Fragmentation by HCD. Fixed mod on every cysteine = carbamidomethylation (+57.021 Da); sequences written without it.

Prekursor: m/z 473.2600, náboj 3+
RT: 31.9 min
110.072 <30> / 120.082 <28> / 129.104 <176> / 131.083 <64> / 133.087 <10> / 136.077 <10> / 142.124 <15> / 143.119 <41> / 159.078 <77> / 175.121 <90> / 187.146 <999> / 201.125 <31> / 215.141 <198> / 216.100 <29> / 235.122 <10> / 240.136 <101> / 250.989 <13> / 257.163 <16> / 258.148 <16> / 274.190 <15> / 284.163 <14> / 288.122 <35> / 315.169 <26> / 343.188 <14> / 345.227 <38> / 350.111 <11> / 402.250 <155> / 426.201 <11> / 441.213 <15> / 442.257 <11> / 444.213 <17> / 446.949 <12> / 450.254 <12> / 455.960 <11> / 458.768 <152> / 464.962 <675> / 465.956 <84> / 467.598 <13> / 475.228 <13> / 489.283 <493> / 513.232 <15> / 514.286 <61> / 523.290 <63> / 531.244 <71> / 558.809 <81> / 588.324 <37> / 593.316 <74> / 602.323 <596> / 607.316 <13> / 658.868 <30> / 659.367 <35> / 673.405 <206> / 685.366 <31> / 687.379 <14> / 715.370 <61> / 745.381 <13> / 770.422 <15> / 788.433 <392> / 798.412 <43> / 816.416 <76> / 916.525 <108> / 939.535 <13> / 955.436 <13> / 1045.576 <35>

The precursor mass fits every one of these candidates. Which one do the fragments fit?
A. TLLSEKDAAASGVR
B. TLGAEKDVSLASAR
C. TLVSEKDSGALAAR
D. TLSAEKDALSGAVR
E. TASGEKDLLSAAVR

(D)

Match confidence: good, 90%
Ion assignments:
175.121 y1+ +R
274.190 y2+ +V
345.227 y3+ +A
402.250 y4+ +G
489.283 y5+ +S
673.405 y7+ +AL
788.433 y8+ +D
916.525 y9+ +K
458.768 y9++
1045.576 y10+ +E
523.290 y10++
558.809 y11++ +A
602.323 y12++ +S
658.868 y13++ +L
215.141 b2+ +TL
745.381 b7+
816.416 b8+ +A
257.163 y2-NH3+
770.422 y8-H2O+
450.254 y9-NH3++
514.286 y10-H2O++
593.316 y12-H2O++
284.163 b3-H2O+
798.412 b8-H2O+
187.146 a2+
131.083 internal-SA-CO
159.078 internal-SA
201.125 internal-LS
216.100 internal-SGA
240.136 internal-EK-H2O
258.148 internal-EK
288.122 internal-SAE
315.169 internal-KDA
444.213 internal-AEKD
659.367 y13++ M+1